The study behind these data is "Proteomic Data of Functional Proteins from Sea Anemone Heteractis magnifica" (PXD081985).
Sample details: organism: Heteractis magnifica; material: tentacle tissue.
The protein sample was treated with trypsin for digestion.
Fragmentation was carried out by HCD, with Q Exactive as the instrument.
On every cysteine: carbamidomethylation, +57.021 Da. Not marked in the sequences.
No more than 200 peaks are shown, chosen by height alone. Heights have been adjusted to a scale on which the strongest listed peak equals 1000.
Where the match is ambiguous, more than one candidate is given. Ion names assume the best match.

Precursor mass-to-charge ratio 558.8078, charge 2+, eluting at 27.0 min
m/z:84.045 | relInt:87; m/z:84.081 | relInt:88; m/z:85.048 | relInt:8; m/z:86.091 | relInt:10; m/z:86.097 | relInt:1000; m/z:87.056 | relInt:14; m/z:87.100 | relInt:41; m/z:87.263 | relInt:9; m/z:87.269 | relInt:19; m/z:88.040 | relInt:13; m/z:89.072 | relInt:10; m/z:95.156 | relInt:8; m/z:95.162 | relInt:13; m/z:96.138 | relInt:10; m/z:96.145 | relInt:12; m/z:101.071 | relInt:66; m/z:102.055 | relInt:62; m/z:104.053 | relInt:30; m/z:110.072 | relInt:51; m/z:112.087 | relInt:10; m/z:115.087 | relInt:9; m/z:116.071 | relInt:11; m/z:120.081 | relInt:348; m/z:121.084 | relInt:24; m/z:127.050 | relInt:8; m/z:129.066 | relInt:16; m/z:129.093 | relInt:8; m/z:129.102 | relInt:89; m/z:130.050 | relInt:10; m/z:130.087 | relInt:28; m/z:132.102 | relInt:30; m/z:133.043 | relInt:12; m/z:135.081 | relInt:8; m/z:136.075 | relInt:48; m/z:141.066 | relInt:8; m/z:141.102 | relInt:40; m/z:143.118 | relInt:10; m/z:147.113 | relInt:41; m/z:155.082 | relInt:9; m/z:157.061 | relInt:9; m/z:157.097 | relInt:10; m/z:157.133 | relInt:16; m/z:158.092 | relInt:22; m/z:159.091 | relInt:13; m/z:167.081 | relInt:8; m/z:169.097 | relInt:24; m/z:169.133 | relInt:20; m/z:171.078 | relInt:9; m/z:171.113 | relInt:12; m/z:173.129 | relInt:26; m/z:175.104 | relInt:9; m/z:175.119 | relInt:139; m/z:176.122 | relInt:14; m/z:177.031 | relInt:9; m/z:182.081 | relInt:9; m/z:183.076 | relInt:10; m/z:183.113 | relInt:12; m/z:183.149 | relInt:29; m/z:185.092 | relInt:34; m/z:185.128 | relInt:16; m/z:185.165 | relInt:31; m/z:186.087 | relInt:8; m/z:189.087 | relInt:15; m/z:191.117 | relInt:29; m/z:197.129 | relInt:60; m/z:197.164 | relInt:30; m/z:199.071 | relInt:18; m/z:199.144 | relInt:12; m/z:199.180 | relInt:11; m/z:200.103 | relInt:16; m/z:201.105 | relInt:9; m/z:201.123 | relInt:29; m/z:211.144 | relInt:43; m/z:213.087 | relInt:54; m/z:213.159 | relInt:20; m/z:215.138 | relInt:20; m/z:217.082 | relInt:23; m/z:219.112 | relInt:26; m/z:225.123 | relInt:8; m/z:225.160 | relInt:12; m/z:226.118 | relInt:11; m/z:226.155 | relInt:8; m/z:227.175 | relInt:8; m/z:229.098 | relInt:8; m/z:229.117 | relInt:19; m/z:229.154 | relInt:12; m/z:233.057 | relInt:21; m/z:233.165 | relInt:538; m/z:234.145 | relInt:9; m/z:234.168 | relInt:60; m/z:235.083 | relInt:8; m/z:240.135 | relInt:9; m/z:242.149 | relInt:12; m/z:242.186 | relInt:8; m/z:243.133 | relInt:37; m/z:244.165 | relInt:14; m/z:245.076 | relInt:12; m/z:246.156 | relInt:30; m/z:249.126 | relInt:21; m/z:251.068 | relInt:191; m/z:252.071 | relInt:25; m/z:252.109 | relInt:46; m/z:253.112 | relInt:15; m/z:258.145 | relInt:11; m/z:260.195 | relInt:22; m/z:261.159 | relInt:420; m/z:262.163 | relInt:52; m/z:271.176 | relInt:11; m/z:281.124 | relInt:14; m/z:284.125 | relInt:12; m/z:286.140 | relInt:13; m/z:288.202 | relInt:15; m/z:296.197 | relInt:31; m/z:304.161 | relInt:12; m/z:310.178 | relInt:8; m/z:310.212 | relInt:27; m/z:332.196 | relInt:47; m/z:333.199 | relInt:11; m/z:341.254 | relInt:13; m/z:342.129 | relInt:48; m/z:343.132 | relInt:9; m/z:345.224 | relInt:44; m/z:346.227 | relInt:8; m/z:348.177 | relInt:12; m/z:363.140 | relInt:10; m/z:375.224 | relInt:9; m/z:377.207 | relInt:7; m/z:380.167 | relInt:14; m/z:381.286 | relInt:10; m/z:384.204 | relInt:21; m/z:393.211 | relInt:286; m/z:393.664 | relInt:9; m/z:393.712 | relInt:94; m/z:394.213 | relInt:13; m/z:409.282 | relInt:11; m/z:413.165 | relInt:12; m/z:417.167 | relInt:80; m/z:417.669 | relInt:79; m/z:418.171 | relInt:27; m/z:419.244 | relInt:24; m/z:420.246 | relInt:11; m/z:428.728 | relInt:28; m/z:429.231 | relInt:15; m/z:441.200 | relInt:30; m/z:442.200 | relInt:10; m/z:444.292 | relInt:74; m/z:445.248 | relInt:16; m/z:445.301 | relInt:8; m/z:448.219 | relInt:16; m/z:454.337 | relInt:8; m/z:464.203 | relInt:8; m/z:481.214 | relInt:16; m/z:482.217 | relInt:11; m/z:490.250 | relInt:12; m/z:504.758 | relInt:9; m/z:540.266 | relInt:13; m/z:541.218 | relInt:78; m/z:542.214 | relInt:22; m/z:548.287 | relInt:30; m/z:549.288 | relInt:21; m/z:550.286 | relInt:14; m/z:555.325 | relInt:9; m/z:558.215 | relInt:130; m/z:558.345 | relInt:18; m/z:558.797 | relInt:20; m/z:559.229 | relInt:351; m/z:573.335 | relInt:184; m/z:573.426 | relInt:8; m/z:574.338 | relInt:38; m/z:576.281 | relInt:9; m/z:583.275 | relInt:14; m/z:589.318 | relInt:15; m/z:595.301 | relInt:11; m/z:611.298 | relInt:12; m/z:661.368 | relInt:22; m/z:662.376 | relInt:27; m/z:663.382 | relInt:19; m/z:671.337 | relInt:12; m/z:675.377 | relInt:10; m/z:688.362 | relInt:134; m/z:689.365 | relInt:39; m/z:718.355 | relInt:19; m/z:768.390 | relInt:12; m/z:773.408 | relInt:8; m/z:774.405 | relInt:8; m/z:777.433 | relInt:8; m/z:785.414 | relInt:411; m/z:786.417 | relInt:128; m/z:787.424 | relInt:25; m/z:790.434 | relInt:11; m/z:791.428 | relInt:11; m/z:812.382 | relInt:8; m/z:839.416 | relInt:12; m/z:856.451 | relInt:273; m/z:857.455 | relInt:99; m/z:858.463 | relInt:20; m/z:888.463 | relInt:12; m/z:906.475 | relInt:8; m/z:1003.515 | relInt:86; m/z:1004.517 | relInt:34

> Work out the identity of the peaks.
175.119: y1; 246.156: y2; 345.224: y3; 444.292: y4; 573.335: y5; 688.362: y6; 785.414: y7; 393.211: y7++; 856.451: y8; 428.728: y8++; 1003.515: y9; 261.159: b2; 332.196: b3; 158.092: y1-NH3; 555.325: y5-H2O; 671.337: y6-NH3; 768.390: y7-NH3; 384.204: y7-H2O++; 233.165: a2; 141.102: AP-CO internal; 143.118: VA-CO internal; 169.097: AP internal; 171.113: VA internal; 185.092: PD-CO internal; 191.117: FA-CO internal; 199.144: VV internal; 201.123: EV-CO internal; 213.087: PD internal; 217.082: DE-CO internal; 219.112: FA internal; 229.117: EV internal; 245.076: DE internal; 284.125: APD internal; 342.129: PDE internal; 413.165: APDE internal; 441.200: PDEV internal; 540.266: PDEVV internal; 611.298: PDEVVA internal; 84.045: imm. E-H2O; 86.097: imm. L/I; 88.040: imm. D; 102.055: imm. E; 112.087: imm. R-NH3; 120.081: imm. F; 85.048: imm. E-H2O isotope; 87.100: imm. L/I isotope; 121.084: imm. F isotope; 176.122: y1 isotope; 234.168: a2 isotope; 262.163: b2 isotope; 333.199: b3 isotope; 343.132: PDE internal isotope; 346.227: y3 isotope; 393.712: y7++ isotope; 394.213: y7++ 2nd isotope; 429.231: y8++ isotope; 442.200: PDEV internal isotope; 574.338: y5 isotope; 689.365: y6 isotope; 786.417: y7 isotope; 787.424: y7 2nd isotope; 857.455: y8 isotope; 858.463: y8 2nd isotope; 1004.517: y9 isotope

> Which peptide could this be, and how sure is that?
IFAPDEVVAR
Confidence in the match: secure, 99%

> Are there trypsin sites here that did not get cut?
None.

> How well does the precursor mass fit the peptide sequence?
The calculated m/z is 558.8060, so the error is +3.2 ppm.